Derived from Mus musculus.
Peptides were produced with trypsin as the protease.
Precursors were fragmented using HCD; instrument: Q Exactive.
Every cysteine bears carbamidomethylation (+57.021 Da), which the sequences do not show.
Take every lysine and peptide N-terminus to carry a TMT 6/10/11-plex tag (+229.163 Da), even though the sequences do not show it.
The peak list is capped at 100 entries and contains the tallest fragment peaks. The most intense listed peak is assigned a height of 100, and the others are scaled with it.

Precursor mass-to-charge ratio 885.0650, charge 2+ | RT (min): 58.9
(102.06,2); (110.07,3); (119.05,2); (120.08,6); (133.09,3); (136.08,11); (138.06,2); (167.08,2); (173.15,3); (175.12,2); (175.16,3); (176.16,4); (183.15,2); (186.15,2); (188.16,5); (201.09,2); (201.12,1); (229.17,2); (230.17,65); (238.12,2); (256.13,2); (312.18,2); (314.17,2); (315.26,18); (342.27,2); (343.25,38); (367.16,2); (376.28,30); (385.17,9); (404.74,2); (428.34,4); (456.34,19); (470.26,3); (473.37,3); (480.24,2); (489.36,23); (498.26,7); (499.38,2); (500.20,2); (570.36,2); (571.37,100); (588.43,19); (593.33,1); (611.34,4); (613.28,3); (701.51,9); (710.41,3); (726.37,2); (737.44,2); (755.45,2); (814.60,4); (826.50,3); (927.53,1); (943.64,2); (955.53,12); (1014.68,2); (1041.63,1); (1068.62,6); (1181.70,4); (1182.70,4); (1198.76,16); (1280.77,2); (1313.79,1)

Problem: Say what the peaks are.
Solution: 376.28 -> y(1); 489.36 -> y(2); 588.43 -> y(3); 701.51 -> y(4); 814.60 -> y(5); 943.64 -> y(6); 1014.68 -> y(7); 1198.76 -> y(9); 1313.79 -> y(10); 343.25 -> b(1); 456.34 -> b(2); 571.37 -> b(3); 755.45 -> b(5); 826.50 -> b(6); 955.53 -> b(7); 1068.62 -> b(8); 1181.70 -> b(9); 1280.77 -> b(10); 737.44 -> b(5)-H2O; 315.26 -> a(1); 428.34 -> a(2); 927.53 -> a(7); 201.09 -> internal AE; 238.12 -> internal PSA-H2O; 256.13 -> internal PSA; 314.17 -> internal AEI; 385.17 -> internal PSAE; 498.26 -> internal PSAEI; 611.34 -> internal PSAEII; 102.06 -> imm E; 230.17 -> tag ion; 1182.70 -> b(9) M+1

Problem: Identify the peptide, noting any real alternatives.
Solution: {"LLDPSAEIIVLK": 0.99}

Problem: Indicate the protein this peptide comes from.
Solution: Ubiquitin carboxyl-terminal hydrolase 28 (Usp28, Q5I043), residues 1007 to 1018.

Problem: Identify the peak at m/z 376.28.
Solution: m/z 376.28 is assigned as y(1), that is, the last residue (K), charge 1+.

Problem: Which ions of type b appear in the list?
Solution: b1, b2, b3, b5, b6, b7, b8, b9 and b10.